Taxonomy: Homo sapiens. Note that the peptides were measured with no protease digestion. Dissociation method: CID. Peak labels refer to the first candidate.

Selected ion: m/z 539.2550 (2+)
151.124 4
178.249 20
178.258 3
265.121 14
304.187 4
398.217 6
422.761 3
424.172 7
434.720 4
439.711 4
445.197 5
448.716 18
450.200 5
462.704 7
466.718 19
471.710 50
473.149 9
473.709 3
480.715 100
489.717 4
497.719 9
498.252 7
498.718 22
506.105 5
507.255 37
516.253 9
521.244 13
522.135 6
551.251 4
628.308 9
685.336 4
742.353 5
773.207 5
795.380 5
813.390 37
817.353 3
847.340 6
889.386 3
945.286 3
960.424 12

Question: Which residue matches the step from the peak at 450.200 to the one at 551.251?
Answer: For a gap of 101.051, the match is threonine (T), with residue mass 101.048.

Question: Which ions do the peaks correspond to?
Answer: 265.121 y2 | 450.200 y5 | 551.251 y6 | 817.353 y8 | 398.217 b3 | 628.308 b5 | 685.336 b6 | 742.353 b7 | 813.390 b8 | 960.424 b9 | 480.715 b9++ | 795.380 b8-H2O | 471.710 b9-H2O++ | 507.255 precursor-CH4SO++

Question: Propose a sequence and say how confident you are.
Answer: FLHETGGAM[+15.9949]V
Estimated probability: 0.99

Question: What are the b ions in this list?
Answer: b3, b5, b6, b7, b8 and b9.

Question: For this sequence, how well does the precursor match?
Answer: Compared with the calculated m/z (539.2553), the error amounts to -0.6 ppm.